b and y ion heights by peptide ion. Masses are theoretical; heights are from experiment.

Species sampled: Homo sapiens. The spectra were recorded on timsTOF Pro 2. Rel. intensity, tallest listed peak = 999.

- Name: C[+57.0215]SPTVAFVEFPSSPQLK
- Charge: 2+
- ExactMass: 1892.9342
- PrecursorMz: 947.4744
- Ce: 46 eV
(446.170,230) [b4]
(485.308,818) [y4]
(545.239,734) [b5]
(572.340,726) [y5]
(616.276,454) [b6]
(756.425,999) [y7]
(763.344,671) [b7]
(862.413,510) [b8]
(903.493,629) [y8]
(1032.536,426) [y9]
(1131.604,440) [y10]
(1278.673,831) [y11]
(1349.710,391) [y12]

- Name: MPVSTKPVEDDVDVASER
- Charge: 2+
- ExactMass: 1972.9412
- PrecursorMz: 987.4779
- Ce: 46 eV
(561.299,959) [y5]
(644.344,999) [b6]
(741.396,500) [b7]
(775.394,618) [y7]
(1134.491,710) [y10]
(1233.559,907) [y11]
(1330.612,723) [y12]

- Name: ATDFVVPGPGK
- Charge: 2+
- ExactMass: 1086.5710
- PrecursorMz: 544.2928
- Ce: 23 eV
(288.119,289) [b3]
(301.187,485) [y3]
(358.208,271) [y4]
(435.187,414) [b4]
(455.261,999) [y5]
(534.256,330) [b5]
(554.330,537) [y6]
(633.324,508) [b6]
(653.398,266) [y7]
(787.398,194) [b8]
(800.466,266) [y8]
(915.493,378) [y9]
(1016.541,419) [y10]

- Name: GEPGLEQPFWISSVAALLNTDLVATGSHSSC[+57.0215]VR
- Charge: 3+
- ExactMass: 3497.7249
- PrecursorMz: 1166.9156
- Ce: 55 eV
(454.230,490) [b5]
(583.272,346) [b6]
(608.282,668) [y5]
(711.331,259) [b7]
(745.341,437) [y6]
(858.920,461) [y16^2]
(915.462,567) [y17^2]
(955.452,235) [b9]
(1061.479,389) [y10]
(1123.066,624) [y22^2]
(1160.548,101) [y11]
(1179.608,648) [y23^2]
(1273.632,235) [y12]
(1346.182,999) [y25^2]

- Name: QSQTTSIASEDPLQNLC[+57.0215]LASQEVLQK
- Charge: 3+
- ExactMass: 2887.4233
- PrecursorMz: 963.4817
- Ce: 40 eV
(388.255,52) [y3]
(445.204,999) [b4]
(546.252,513) [b5]
(588.308,555) [y10^2]
(616.366,738) [y5]
(744.425,377) [y6]
(765.901,392) [y13^2]
(817.405,403) [b8]
(831.457,471) [y7]
(870.969,146) [y15^2]
(902.494,131) [y8]
(904.437,466) [b9]
(928.483,701) [y16^2]
(1015.578,445) [y9]
(1033.480,288) [b10]
(1036.520,580) [y18^2]
(1128.581,335) [y20^2]
(1148.507,413) [b11]
(1358.643,460) [b13]
(1402.736,445) [y12]

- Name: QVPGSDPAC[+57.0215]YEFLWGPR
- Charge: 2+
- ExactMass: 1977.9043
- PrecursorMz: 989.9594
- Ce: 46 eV
(325.187,515) [b3]
(382.208,415) [b4]
(515.273,641) [y4]
(584.267,628) [b6]
(628.357,999) [y5]
(775.425,760) [y6]
(904.468,408) [y7]
(1227.562,352) [y9]
(1395.651,276) [y11]

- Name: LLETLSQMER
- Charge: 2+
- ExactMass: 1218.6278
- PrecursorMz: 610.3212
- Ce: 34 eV
(457.266,623) [b4]
(563.261,447) [y4]
(570.350,376) [b5]
(650.293,999) [y5]
(763.377,341) [y6]
(864.424,588) [y7]
(916.481,329) [b8]
(993.467,670) [y8]
(1106.551,323) [y9]

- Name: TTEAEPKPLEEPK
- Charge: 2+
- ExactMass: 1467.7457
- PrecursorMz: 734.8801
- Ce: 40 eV
(244.166,733) [y2]
(332.145,751) [b3]
(403.182,803) [b4]
(532.225,791) [b5]
(615.335,312) [y5]
(712.388,981) [y6]
(757.373,323) [b7]
(840.483,364) [y7]
(937.535,999) [y8]
(967.509,560) [b9]
(1066.578,508) [y9]
(1137.615,473) [y10]
(1225.595,427) [b11]
(1266.658,381) [y11]

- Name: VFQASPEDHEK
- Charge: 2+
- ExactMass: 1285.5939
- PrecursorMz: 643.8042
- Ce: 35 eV
(247.144,151) [b2]
(375.203,304) [b3]
(413.214,384) [y3]
(446.240,254) [b4]
(528.241,181) [y4]
(533.272,144) [b5]
(657.284,126) [y5]
(754.337,643) [y6]
(841.369,857) [y7]
(912.406,999) [y8]
(1011.453,92) [b9]
(1040.464,348) [y9]
(1187.533,61) [y10]

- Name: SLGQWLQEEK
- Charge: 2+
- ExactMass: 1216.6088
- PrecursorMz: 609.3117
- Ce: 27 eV
(201.123,189) [b2]
(258.145,218) [b3]
(276.155,178) [y2]
(386.203,508) [b4]
(405.198,165) [y3]
(533.257,345) [y4]
(572.283,168) [b5]
(646.341,465) [y5]
(685.367,211) [b6]
(813.425,35) [b7]
(832.420,632) [y6]
(942.468,173) [b8]
(960.479,227) [y7]
(1017.500,999) [y8]
(1071.510,110) [b9]
(1130.584,81) [y9]

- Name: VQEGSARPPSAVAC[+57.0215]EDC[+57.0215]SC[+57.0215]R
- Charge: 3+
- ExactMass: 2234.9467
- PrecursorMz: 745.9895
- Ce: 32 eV
(540.775,650) [b11^2]
(582.212,739) [y4]
(590.309,999) [b12^2]
(625.828,857) [b13^2]
(728.369,408) [b7]
(940.396,544) [y17^2]
(1004.917,455) [y18^2]
(1179.612,165) [b12]

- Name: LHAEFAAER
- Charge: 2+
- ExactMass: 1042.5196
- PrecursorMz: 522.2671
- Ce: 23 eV
(251.150,528) [b2]
(322.187,453) [b3]
(446.236,553) [y4]
(451.230,578) [b4]
(593.304,400) [y5]
(722.347,971) [y6]
(793.384,999) [y7]